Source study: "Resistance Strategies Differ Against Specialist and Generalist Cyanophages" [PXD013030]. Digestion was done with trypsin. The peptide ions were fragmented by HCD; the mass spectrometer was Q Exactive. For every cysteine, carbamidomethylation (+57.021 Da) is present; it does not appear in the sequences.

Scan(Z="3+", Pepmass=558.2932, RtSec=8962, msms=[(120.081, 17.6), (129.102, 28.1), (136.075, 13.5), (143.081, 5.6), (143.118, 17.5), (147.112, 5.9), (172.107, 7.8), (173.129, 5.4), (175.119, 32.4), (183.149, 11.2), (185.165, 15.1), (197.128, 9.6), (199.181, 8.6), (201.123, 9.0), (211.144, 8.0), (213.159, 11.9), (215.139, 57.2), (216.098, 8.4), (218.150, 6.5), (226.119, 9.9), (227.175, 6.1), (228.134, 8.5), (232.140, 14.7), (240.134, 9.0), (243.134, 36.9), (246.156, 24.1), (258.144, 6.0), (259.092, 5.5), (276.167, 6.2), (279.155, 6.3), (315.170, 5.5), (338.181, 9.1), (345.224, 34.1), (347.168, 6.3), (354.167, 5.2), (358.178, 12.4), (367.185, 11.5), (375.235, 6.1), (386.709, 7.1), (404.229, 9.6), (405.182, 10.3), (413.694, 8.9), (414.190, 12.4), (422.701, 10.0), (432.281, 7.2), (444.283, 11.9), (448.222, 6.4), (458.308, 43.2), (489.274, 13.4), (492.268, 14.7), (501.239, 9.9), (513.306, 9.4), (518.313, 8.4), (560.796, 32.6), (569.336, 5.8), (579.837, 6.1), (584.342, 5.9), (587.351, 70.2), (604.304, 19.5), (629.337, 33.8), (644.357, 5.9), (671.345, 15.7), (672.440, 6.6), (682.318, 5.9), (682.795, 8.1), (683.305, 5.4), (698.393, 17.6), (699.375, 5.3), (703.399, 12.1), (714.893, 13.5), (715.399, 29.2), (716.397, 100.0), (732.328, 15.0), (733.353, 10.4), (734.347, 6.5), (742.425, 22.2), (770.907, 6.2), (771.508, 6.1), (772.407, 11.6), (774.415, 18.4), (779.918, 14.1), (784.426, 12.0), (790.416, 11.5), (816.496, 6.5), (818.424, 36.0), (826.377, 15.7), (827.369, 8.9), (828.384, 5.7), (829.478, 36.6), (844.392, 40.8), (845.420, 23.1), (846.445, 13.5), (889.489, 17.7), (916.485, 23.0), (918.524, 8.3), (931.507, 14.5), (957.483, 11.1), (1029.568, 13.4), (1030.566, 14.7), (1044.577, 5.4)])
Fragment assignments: 136.075 [immonium Y] | 173.129 [a2] | 175.119 [y1] | 201.123 [b2] | 246.156 [y2] | 338.181 [b3] | 345.224 [y3] | 413.694 [b7-H2O++] | 414.190 [b7-NH3++] | 422.701 [b7++] | 458.308 [y4] | 569.336 [y5-H2O] | 587.351 [y5] | 716.397 [y6] | 826.377 [b7-H2O] | 827.369 [b7-NH3] | 829.478 [y7] | 844.392 [b7] | 957.483 [b8] | 1044.577 [y9]
Top candidate: LSHYQSQIEELVAR (confidence 99%)
Share of listed intensity explained: 33% | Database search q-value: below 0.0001 | Measured neutral mass: 1671.858 Da | Residues whose order the peaks leave open: L1-S2, Y4-Q5, S6-Q7
Probably mixed in: LEAAEKLAAGLDNVTR [z=3] - 243.134 [b2] | 276.167 [y2] | 375.235 [y3] | 489.274 [y4] | 604.304 [y5] | 774.415 [y7] | 916.485 [y9] | 1029.568 [y10]